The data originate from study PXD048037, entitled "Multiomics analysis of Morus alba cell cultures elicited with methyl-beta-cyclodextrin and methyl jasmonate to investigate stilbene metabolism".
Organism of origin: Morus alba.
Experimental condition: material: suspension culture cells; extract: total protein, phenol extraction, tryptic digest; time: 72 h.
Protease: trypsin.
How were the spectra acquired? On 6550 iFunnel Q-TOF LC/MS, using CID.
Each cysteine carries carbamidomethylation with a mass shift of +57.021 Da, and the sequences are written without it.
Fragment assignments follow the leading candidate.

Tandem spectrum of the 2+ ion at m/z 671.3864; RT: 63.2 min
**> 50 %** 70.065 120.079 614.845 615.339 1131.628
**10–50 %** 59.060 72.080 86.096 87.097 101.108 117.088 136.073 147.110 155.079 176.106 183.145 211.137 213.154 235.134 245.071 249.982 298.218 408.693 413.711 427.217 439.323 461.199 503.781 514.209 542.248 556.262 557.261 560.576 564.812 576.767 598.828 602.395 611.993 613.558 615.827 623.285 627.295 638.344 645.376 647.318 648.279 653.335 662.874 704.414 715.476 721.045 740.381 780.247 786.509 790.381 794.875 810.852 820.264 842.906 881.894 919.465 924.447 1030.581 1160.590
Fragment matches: 147.11: y1 +K, 602.40: y5, 715.48: y6 +L, 786.51: y7 +A, 1030.58: y9 +DE, 1131.63: y10 +T, 614.85: y11^2 +P, 427.22: b4, 556.26: b5 +E, 627.30: b6 +A, 740.38: b7 +L, 662.87: prec-NH3^2, 70.07: Imm-P, 86.10: Imm-L/I, 101.11: Imm-K
Interpretation: LPTDEALLTQIK
How sure: 99%
Modifications: none
Mass error: +2.3 ppm
Explained intensity: 34%
Protein: Eukaryotic translation initiation factor 5A-4 (L484_015725, W9S0D7)
Measured neutral mass: 1340.758 Da